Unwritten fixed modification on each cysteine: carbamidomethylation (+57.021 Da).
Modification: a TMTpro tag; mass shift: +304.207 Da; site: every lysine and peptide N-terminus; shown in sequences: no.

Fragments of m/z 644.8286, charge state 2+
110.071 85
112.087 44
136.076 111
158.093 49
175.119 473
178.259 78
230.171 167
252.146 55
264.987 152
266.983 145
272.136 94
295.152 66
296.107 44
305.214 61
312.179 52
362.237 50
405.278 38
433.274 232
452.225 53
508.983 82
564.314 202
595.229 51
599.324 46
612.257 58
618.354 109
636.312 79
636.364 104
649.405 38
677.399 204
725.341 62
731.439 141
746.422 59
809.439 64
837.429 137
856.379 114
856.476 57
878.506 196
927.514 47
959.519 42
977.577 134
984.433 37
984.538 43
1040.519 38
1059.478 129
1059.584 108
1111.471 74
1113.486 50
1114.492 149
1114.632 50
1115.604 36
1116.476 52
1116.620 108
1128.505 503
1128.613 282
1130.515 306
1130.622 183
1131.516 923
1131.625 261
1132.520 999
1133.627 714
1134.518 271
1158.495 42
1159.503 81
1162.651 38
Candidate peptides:
  QMLCYNR - 0.99
PTMs: only the fixed ones; Calculated monoisotopic mass: 1287.6389 Da; Precursor error: +2.9 ppm; Explained intensity: 23%; Bonds covered: 5 of 6; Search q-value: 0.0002; From protein: Mitochondrial-processing peptidase subunit beta (Pmpcb, Q9CXT8); Residues: 425-431
Peak assignments: y1 175.119; b1 433.274; b3 677.399; b2 564.314; b4 837.429; y6 856.379; immonium Y 136.076; y2-NH3 272.136; parent-NH3^2+ 636.312; a4 809.439; y5 725.341; intact tag 305.214; y4 612.257; y3 452.225; y4-NH3 595.229; y1-NH3 158.093; immonium R-NH3 112.087; a3 649.405; a1 405.278

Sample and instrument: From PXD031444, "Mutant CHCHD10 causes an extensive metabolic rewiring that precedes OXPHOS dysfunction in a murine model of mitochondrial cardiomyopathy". Species of origin: Mus musculus. Experimental condition: material: heart. Digestion: trypsin. How were the spectra acquired? On Orbitrap Fusion Lumos, using HCD.